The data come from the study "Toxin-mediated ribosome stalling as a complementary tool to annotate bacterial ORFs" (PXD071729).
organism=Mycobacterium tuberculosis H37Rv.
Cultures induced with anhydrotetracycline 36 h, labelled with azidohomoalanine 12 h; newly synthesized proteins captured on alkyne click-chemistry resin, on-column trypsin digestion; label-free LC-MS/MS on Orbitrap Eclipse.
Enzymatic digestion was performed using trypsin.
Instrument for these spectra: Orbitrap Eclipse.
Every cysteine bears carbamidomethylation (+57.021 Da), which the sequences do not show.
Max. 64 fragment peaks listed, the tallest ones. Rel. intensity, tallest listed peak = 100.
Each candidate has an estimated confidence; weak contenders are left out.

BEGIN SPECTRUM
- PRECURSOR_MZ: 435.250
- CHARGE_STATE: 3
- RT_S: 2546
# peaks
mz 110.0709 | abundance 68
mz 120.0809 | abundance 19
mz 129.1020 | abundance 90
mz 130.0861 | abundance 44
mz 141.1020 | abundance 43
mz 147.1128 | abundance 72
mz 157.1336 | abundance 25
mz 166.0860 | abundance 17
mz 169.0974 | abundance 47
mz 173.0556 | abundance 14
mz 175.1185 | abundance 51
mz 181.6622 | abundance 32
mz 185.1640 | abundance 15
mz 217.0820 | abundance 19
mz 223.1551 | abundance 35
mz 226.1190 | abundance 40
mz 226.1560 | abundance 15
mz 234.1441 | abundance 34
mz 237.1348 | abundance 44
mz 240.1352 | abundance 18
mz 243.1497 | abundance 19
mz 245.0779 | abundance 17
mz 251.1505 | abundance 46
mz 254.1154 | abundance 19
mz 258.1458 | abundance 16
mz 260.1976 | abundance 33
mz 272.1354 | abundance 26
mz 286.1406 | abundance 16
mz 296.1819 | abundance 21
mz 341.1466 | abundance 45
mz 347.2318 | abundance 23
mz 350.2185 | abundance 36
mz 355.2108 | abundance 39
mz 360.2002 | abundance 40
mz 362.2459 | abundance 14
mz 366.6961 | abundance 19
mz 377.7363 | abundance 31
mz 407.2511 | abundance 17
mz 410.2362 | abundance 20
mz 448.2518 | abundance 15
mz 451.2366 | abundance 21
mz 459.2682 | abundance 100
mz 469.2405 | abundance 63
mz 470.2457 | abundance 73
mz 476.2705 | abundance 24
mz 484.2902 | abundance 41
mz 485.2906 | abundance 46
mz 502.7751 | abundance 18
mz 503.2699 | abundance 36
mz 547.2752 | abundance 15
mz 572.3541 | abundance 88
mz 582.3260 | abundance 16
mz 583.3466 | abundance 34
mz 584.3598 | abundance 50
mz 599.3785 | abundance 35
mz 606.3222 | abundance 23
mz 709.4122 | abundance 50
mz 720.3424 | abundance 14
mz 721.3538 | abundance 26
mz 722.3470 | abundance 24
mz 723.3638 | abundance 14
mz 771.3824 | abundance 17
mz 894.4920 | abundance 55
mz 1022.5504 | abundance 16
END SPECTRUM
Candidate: PALQGQHLVANR
ID confidence: fairly confident, 90%
Chemical formula: C56H94N20O16; Calculated mass: 1302.7157 Da; Share of listed intensity explained: 34%; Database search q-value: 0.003; Protein match: ESX-1 secretion system protein EccE1 (eccE1, P9WJE9); Protein positions: 321-332; Residues whose order the peaks leave open: P1-A2, G5-Q6, A10-N11
Peak annotations:
- imm. H, 110.0709
- a2, 141.1020
- b2, 169.0974
- y1, 175.1185
- y2-NH3, 272.1354
- int. HLV, 350.2185
- y6²⁺, 355.2108
- y3, 360.2002
- b7²⁺, 366.6961
- b4, 410.2362
- y4, 459.2682
- y9-NH3²⁺, 503.2699
- y5, 572.3541
- y6, 709.4122
- y8, 894.4920
- y9, 1022.5504